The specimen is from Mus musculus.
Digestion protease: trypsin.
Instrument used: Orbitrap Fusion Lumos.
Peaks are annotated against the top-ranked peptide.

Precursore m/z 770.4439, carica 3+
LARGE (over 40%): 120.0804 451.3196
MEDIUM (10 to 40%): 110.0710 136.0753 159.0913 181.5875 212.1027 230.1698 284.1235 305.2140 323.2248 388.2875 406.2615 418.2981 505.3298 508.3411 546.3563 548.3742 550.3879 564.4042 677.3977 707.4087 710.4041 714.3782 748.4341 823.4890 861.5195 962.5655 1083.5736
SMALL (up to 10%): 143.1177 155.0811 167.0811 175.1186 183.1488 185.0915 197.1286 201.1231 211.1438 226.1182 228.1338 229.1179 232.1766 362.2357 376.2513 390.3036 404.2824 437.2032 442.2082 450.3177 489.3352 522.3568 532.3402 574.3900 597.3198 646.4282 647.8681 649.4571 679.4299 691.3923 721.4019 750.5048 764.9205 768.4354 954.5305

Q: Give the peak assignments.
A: [(159.0913, "immonium W"), (284.1235, "int. PAD"), (305.2140, "whole tag"), (390.3036, "a1"), (418.2981, "b1"), (451.3196, "y1"), (489.3352, "b2"), (546.3563, "b3"), (550.3879, "y2"), (649.4571, "y3"), (677.3977, "b4"), (748.4341, "b5"), (750.5048, "y4"), (861.5195, "b6"), (962.5655, "b7")]

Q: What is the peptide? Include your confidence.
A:
1) (+304.21)-LAGMALTPADWQTVVK(+304.21) | 99%

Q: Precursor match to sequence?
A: Error in ppm: -0.5 (calculated m/z 770.4443).

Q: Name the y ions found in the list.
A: y1, y2, y3 and y4.

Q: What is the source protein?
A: IgE-binding protein (Iap, P03975), residues 262 to 277; the same sequence is also encoded elsewhere (other genes: 2).

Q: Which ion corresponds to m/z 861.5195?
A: The signal at m/z 861.5195 corresponds to b6, namely the first 6 residues (LAGMAL), charge 1+.